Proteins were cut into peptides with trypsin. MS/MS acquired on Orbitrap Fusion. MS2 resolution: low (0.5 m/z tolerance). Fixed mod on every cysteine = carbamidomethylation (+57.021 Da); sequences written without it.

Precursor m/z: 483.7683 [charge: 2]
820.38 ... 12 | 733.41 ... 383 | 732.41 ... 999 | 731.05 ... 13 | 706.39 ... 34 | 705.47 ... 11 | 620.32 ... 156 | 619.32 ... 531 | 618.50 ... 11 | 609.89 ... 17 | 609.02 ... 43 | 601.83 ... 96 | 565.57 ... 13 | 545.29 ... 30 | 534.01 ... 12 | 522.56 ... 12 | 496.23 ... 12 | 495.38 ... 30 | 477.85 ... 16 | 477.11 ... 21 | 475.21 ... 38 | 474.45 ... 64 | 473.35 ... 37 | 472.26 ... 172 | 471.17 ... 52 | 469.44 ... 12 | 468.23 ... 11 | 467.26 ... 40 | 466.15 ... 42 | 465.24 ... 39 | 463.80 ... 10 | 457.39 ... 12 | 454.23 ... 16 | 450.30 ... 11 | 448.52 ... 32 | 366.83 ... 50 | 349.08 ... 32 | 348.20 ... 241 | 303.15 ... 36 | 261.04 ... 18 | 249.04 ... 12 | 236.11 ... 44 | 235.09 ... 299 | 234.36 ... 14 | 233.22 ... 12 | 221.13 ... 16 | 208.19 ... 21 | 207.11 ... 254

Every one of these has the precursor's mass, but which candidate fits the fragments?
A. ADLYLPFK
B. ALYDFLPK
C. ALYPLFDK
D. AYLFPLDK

D - AYLFPLDK. In terms of matched b and y ions, the counts are 2 for A, 5 for B, 6 for C and 10 for D.

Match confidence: confident
Peaks accounted for: 207.11 [a2], 235.09 [b2], 348.20 [b3], 366.83 [y6²⁺], 472.26 [y4], 473.35 [y4+i], 495.38 [b4], 496.23 [b4+i], 619.32 [y5], 620.32 [y5+i], 732.41 [y6], 733.41 [y6+i]